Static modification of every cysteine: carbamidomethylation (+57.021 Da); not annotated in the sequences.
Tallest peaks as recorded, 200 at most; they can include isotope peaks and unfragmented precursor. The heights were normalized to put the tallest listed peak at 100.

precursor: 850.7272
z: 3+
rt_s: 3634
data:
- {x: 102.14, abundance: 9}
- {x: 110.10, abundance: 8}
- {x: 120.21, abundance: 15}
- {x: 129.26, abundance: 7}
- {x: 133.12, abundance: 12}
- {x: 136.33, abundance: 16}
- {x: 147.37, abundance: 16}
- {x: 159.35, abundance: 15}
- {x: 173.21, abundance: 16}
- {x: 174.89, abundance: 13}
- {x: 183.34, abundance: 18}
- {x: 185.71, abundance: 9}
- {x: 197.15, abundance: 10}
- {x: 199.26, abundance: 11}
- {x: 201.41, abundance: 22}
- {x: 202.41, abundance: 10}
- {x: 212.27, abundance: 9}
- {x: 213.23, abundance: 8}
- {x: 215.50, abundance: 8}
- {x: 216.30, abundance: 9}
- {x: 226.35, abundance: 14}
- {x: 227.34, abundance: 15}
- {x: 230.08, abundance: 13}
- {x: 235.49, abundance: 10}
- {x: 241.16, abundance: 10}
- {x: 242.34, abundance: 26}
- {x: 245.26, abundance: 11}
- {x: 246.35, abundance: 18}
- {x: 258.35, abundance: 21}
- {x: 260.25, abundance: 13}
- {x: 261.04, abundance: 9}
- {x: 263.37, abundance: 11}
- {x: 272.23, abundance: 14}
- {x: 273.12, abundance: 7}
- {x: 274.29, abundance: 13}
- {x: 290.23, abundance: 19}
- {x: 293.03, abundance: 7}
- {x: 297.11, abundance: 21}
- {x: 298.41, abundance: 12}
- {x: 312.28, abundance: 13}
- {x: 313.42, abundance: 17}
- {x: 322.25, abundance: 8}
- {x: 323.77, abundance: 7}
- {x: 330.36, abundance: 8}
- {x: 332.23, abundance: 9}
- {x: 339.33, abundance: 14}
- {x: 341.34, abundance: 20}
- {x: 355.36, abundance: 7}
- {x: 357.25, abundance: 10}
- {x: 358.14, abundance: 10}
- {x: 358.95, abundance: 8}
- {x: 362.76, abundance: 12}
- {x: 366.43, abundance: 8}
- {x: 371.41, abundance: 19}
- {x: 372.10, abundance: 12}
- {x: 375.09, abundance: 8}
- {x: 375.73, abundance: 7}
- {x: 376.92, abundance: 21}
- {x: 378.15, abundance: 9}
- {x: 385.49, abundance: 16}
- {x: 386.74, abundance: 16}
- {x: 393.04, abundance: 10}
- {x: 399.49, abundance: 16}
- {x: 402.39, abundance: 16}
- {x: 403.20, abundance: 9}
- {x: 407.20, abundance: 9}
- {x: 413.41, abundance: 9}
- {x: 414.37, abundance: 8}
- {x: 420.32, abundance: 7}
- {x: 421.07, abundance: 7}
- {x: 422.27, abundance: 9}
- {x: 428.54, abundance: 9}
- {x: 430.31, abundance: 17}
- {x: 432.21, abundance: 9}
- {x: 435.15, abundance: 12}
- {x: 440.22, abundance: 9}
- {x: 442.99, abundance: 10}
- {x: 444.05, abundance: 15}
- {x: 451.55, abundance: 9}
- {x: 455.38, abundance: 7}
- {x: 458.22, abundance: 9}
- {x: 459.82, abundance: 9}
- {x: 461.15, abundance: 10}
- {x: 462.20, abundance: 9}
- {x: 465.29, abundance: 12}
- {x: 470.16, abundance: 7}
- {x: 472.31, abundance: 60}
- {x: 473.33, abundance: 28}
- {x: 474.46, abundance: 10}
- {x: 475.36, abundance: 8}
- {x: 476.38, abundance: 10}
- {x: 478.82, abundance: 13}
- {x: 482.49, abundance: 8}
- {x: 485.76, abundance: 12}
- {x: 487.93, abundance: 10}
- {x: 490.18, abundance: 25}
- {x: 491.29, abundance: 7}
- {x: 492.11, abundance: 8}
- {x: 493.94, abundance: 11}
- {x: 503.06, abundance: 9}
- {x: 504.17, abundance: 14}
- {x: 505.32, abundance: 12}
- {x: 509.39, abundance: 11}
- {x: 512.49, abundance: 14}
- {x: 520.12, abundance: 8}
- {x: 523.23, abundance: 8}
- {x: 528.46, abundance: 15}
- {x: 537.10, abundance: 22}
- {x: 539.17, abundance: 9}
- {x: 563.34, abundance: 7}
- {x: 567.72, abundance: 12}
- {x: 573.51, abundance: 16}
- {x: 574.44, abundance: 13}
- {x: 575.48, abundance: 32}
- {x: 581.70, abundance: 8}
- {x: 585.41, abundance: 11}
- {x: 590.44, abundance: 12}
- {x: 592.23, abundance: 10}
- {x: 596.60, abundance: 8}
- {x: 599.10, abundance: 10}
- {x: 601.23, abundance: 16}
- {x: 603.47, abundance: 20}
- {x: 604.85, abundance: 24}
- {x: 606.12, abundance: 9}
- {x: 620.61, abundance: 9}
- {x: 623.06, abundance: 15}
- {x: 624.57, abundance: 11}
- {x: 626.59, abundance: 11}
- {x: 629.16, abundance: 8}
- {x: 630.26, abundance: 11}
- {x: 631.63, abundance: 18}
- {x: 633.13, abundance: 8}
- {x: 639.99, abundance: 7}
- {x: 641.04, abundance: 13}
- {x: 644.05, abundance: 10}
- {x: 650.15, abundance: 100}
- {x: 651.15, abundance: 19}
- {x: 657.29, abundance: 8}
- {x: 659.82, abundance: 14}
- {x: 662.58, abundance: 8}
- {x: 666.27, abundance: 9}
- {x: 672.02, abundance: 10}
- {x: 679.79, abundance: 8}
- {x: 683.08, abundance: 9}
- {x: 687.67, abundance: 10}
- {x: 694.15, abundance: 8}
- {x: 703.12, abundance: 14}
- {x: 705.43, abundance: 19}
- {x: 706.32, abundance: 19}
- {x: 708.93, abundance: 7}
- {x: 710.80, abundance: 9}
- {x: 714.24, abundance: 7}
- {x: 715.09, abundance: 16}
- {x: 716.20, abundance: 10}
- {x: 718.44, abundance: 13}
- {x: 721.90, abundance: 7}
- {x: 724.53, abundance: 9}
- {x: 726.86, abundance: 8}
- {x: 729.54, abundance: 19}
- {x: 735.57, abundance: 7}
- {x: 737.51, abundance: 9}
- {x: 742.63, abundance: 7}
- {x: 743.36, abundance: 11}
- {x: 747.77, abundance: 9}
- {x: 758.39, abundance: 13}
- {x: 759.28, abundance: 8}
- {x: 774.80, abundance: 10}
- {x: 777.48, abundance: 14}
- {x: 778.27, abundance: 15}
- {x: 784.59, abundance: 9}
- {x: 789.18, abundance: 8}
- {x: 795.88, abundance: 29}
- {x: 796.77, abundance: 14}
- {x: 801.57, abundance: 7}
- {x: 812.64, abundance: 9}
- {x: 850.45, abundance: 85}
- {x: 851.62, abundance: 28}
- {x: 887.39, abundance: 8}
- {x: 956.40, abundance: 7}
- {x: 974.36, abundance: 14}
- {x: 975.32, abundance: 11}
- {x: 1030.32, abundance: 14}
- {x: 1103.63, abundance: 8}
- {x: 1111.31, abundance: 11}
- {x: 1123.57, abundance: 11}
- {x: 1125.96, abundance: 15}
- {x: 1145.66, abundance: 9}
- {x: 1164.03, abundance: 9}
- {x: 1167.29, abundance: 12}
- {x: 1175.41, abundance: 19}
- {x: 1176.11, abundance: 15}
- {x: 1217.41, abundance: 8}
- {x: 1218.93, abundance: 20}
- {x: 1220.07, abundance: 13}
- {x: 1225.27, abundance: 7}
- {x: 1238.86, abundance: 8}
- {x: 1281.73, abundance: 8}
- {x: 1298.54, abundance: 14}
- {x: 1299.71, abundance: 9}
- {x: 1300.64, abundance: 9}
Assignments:
147.37 y1 +K
332.23 y3 +AN
650.15 y11++
974.36 y16++
1175.41 y19++ +ECL
1218.93 y20++ +S
201.41 b2 +LS
330.36 b3 +E
603.47 b5 +CL
626.59 b10++
129.26 y1-H2O
472.31 b4-H2O
575.48 a5
136.33 immonium Y
159.35 immonium W
Match: LSECLQEVYEPEWPGRDEANK with an M+1 precursor (moderate, 75%); else LSECLQ(+0.98)EVYEPEWPGRDEANK (very weak, 10%)
Protein: Myc box-dependent-interacting protein 1 (Bin1, O08539) | Location: 82-102 | Species: Mus musculus | Measured neutral mass: 2549.160 Da (M+1 peak)

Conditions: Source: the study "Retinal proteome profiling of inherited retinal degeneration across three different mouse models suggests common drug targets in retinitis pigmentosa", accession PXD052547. In terms of species, the sample is from Mus musculus. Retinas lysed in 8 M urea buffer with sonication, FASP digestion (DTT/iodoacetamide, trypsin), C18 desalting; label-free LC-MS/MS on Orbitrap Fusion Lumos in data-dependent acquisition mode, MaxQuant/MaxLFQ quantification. Proteins were cut into peptides with trypsin. The instrument in this experiment was Orbitrap Fusion Lumos; ions were fragmented by HCD. Fragment m/z values are accurate only to about 0.5.